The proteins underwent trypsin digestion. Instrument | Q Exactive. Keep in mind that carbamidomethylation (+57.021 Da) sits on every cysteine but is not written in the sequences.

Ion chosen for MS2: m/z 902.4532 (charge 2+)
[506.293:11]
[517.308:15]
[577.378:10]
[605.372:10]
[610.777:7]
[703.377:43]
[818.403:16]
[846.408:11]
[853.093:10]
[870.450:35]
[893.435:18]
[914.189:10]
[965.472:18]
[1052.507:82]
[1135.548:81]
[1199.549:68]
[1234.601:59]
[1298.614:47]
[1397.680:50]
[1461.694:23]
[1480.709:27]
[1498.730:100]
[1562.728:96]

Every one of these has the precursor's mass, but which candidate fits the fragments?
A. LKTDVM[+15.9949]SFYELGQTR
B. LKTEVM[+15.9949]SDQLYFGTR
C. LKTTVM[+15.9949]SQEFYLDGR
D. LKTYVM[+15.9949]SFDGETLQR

D, namely LKTYVM[+15.9949]SFDGETLQR. b and y ions matched to peaks: 3 for A, 2 for B, 2 for C and 11 for D.

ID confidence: 99%
Identified fragments:
mz,ion
517.308,y4
703.377,y6
818.403,y7
965.472,y8
1052.507,y9
1199.549,y10
1298.614,y11
1461.694,y12
1562.728,y13
506.293,b4
605.372,b5
1135.548,y10-CH4SO
1397.680,y12-CH4SO
1498.730,y13-CH4SO
577.378,a5